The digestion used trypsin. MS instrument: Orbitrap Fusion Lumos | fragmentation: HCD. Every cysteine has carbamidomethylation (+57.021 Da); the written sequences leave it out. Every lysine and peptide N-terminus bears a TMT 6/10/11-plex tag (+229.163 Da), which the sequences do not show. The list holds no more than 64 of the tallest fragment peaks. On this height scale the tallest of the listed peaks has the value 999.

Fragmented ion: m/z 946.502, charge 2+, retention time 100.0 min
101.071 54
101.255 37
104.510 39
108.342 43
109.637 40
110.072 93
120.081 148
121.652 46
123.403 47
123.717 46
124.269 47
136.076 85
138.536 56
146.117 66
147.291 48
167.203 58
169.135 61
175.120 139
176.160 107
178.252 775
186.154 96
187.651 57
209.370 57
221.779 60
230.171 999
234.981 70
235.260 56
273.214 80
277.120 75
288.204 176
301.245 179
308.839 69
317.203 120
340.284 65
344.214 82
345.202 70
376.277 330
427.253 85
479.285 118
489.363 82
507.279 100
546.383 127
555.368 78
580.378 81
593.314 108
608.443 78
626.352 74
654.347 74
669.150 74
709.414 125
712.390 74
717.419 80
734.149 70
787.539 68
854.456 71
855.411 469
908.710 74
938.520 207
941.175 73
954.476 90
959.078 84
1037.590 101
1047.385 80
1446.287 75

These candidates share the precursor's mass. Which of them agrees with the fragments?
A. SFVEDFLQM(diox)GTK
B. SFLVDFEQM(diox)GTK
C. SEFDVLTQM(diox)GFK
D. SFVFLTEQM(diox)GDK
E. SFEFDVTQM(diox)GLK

Option E: SFEFDVTQM(diox)GLK. b and y ions matched to peaks: 4 for A, 4 for B, 3 for C, 2 for D and 10 for E.

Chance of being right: 0.90
Fragment annotation: 101.071 [imm Q] | 120.081 [imm F] | 230.171 [whole tag] | 317.203 [b1] | 376.277 [y1] | 489.363 [y2] | 546.383 [y3] | 593.314 [b3] | 709.414 [y4] | 855.411 [b5] | 938.520 [y6] | 954.476 [b6] | 1037.590 [y7]